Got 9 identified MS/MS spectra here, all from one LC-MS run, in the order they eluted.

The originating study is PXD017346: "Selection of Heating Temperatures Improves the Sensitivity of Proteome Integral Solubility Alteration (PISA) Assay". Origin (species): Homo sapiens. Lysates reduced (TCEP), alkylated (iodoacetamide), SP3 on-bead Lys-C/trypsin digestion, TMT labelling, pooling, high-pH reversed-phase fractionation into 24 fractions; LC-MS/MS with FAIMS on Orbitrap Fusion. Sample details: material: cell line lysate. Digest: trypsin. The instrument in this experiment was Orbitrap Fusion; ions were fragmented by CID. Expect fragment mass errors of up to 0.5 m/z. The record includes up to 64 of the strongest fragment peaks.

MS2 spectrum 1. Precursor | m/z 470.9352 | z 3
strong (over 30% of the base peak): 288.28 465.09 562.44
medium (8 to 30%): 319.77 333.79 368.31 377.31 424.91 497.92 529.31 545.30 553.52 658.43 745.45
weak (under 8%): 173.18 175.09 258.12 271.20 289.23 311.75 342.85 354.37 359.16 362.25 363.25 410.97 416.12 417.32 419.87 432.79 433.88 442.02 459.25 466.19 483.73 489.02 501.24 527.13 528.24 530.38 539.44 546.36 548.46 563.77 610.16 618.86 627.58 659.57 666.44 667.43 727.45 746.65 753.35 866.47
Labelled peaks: 175.09 [y1], 288.28 [y2], 333.79 [b4^2+], 368.31 [b5-H2O^2+], 377.31 [b5^2+], 417.32 [y3], 424.91 [b6-H2O^2+], 432.79 [y7-H2O^2+], 433.88 [b6^2+], 442.02 [y7^2+], 465.09 [prec-H2O^3+], 497.92 [b7^2+], 527.13 [y9^2+], 529.31 [b3], 530.38 [b3 iso1], 545.30 [y4], 546.36 [y4 iso1], 553.52 [b8-H2O^2+], 562.44 [b8^2+], 618.86 [b9^2+], 658.43 [y5], 659.57 [y5 iso1], 666.44 [b4], 667.43 [b4 iso1], 745.45 [y6], 746.65 [y6 iso1]
Likeliest peptide: (tmt)-EGLHSLQEIR, 0.99
Modifications: a TMT 6/10/11-plex tag on the N-terminus | Formula: C58[13C]4H104N17[15N]O19

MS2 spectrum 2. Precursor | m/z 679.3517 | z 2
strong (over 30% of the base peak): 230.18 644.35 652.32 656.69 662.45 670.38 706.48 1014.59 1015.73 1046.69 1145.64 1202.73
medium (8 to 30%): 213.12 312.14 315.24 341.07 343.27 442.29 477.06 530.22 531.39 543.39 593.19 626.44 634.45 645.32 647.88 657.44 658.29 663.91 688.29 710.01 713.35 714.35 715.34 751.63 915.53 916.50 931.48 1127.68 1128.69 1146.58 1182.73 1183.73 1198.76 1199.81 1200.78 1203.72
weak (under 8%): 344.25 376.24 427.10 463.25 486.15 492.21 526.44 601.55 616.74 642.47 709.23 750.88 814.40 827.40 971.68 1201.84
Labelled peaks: 213.12 [y2], 312.14 [y3], 427.10 [y4], 492.21 [b2], 593.19 [b3], 652.32 [y6], 670.38 [prec-H2O^2+], 688.29 [b4-H2O], 706.48 [b4], 931.48 [b6], 1046.69 [b7], 1127.68 [b8-H2O], 1128.69 [b8-NH3], 1145.64 [b8], 1146.58 [b8 iso1], 1202.73 [b9], 1203.72 [b9 iso1]
Likeliest peptide: (tmt)-DFTLPQDVGH, 0.99
Modifications: a TMT 6/10/11-plex tag on the N-terminus | Formula: C58[13C]4H93N14[15N]O19

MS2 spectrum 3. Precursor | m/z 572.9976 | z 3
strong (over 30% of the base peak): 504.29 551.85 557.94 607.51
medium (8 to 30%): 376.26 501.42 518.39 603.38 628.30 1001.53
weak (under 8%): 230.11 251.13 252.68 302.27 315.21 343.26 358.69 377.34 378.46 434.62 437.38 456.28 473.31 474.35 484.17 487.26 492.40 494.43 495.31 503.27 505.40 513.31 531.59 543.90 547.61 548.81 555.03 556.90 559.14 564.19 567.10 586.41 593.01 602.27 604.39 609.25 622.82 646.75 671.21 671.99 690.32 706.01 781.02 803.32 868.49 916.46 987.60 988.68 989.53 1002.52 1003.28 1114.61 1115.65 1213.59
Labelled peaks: 252.68 [y2^2+], 302.27 [y3^2+], 343.26 [b1], 358.69 [y4^2+], 376.26 [y1], 377.34 [y1 iso1], 487.26 [y2-NH3], 501.42 [b7^2+], 504.29 [y2], 505.40 [y2 iso1], 557.94 [b8^2+], 586.41 [y3-NH3], 603.38 [y3], 604.39 [y3 iso1], 607.51 [b9^2+], 628.30 [b4-H2O or y9-H2O^2+], 1001.53 [b7], 1002.52 [b7 iso1], 1114.61 [b8], 1115.65 [b8 iso1], 1213.59 [b9]
Likeliest peptide: (tmt)-ITDSPEEIVQK(tmt), 0.99
Modifications: a TMT 6/10/11-plex tag on the N-terminus and a TMT 6/10/11-plex tag on K11 | Formula: C70[13C]8H131N15[15N]2O25

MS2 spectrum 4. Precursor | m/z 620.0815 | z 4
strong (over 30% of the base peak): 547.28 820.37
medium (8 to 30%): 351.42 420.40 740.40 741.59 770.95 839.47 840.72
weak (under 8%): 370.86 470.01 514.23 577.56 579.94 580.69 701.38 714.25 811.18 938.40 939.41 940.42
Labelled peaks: 370.86 [b4^2+], 420.40 [b5^2+], 470.01 [y8^2+], 547.28 [y12^3+], 577.56 [b3], 579.94 [y13^3+], 740.40 [b4], 741.59 [b4 iso1], 820.37 [y12^2+], 839.47 [b5], 938.40 [y8], 939.41 [y8 iso1]
Likeliest peptide: (tmt)-SIFYVPDMK(tmt)PSMFDVSR, 0.90
Modifications: a TMT 6/10/11-plex tag on the N-terminus and a TMT 6/10/11-plex tag on K9 | Formula: C108[13C]8H179N23[15N]2O30S2

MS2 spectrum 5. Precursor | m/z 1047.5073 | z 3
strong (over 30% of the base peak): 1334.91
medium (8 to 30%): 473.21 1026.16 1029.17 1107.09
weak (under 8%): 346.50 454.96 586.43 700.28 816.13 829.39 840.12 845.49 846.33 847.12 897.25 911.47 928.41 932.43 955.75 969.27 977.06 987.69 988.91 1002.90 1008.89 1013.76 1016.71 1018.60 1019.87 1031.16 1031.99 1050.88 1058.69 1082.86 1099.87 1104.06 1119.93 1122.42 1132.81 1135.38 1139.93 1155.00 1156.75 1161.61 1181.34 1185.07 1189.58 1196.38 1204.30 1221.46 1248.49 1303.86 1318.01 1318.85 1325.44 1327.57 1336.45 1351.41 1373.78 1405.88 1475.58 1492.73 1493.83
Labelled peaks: 473.21 [y5], 700.28 [y7], 829.39 [y8], 846.33 [b6], 911.47 [y9-NH3], 928.41 [y9], 1107.09 [b18^2+], 1189.58 [b9], 1248.49 [y23^2+], 1334.91 [b22^2+], 1475.58 [b12-NH3], 1492.73 [b12], 1493.83 [b12 iso1]
Likeliest peptide: (tmt)-DANDNSPVFESSPYEAFIVENLPGGSR, 0.90
Modifications: a TMT 6/10/11-plex tag on the N-terminus | Formula: C135[13C]4H207N34[15N]O48

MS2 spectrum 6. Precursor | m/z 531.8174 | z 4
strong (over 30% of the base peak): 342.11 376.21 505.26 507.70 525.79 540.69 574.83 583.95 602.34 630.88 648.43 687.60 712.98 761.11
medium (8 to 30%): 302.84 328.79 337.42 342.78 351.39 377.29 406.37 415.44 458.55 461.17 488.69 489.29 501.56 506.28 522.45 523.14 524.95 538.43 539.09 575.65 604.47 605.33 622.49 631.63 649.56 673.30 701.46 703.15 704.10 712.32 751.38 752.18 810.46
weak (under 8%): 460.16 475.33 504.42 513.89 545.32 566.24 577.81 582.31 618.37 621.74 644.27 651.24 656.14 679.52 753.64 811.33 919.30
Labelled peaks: 302.84 [y3^2+], 376.21 [y1], 377.29 [y1 iso1], 488.69 [b7^2+], 505.26 [y2], 506.28 [y2 iso1], 525.79 [y7^2+], 538.43 [b8^2+], 574.83 [y8^2+], 602.34 [b4 or b9^2+], 604.47 [y3], 605.33 [y3 iso1], 630.88 [b10^2+], 648.43 [y9^2+], 687.60 [b11^2+], 701.46 [b5], 712.32 [y10^2+], 751.38 [y4], 761.11 [b12^2+], 810.46 [b13^2+]
Likeliest peptide: (tmt)-SALTVQFVQGIFVEK(tmt), 0.99
Modifications: a TMT 6/10/11-plex tag on the N-terminus and a TMT 6/10/11-plex tag on K15 | Formula: C94[13C]8H164N20[15N]2O26

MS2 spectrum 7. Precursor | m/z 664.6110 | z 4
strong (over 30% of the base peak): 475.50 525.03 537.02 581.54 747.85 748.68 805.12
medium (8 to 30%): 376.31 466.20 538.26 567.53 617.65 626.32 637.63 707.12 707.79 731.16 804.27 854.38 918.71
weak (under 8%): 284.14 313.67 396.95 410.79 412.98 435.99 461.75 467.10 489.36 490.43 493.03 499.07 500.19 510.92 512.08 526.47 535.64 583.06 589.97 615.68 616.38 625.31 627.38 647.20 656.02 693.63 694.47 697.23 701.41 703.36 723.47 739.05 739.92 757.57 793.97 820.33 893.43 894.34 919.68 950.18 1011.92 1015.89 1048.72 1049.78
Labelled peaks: 376.31 [y1], 466.20 [b2], 467.10 [b2 iso1], 475.50 [b6^2+], 489.36 [y2], 490.43 [y2 iso1], 525.03 [b7^2+], 537.02 [b3 or y11^3+], 581.54 [b8^2+], 616.38 [b4-H2O], 617.65 [y8^2+], 626.32 [y3], 627.38 [y3 iso1], 707.12 [y15^3+], 747.85 [y10^2+], 804.27 [y11^2+], 820.33 [b5], 854.38 [y12^2+], 893.43 [b13^2+], 918.71 [y13^2+]
Likeliest peptide: (tmt)-VHAPWEVLC(cam)TYAEIMHIK(tmt), 0.99
Modifications: a TMT 6/10/11-plex tag on the N-terminus, carbamidomethylation on C9 and a TMT 6/10/11-plex tag on K18 | Formula: C117[13C]8H193N27[15N]2O30S2

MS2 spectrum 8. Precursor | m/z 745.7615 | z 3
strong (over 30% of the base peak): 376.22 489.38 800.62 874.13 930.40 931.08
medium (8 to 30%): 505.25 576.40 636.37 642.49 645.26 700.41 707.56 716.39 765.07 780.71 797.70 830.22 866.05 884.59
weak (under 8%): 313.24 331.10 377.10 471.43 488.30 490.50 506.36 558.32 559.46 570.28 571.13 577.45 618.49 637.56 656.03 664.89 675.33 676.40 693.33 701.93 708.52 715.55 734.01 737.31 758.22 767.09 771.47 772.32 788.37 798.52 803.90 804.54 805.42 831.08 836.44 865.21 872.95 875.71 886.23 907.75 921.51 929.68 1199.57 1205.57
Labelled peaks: 331.10 [b1], 376.22 [y1], 377.10 [y1 iso1], 489.38 [y2], 490.50 [y2 iso1], 636.37 [y3], 637.56 [y3 iso1], 664.89 [b10^2+], 676.40 [y10^2+], 700.41 [b11^2+], 707.56 [y4], 708.52 [y4 iso1], 765.07 [b12^2+], 771.47 [b5], 772.32 [b5 iso1], 780.71 [y12-H2O^2+], 800.62 [b13^2+], 836.44 [y5], 874.13 [b14^2+], 884.59 [b6], 907.75 [y6], 930.40 [b15^2+], 1199.57 [b9]
Likeliest peptide: (tmt)-TPETLLPFAEAEAFLK(tmt), 0.99
Modifications: a TMT 6/10/11-plex tag on the N-terminus and a TMT 6/10/11-plex tag on K16 | Formula: C100[13C]8H169N19[15N]2O29

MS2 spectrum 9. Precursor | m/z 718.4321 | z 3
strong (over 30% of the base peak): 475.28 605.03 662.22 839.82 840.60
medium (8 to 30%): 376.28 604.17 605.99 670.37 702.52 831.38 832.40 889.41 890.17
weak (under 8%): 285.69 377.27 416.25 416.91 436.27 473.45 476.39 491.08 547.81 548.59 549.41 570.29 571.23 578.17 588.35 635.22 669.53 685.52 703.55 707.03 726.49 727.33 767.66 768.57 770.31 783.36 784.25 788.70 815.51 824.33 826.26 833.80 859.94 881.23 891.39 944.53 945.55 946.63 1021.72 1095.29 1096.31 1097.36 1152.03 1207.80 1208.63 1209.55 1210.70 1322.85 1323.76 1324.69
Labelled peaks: 376.28 [y1], 377.27 [y1 iso1], 475.28 [y2], 476.39 [y2 iso1], 547.81 [b8^2+], 588.35 [y3], 604.17 [b9^2+], 670.37 [b10^2+], 702.52 [y4], 703.55 [y4 iso1], 726.49 [b11^2+], 770.31 [b5], 783.36 [b12^2+], 815.51 [y5], 831.38 [b13-H2O^2+ or b13-NH3^2+], 839.82 [b13^2+], 889.41 [b14^2+]
Likeliest peptide: (tmt)-TPVENPLNIMLNIVK(tmt), 0.90
Modifications: a TMT 6/10/11-plex tag on the N-terminus and a TMT 6/10/11-plex tag on K15 | Formula: C92[13C]8H171N21[15N]2O26S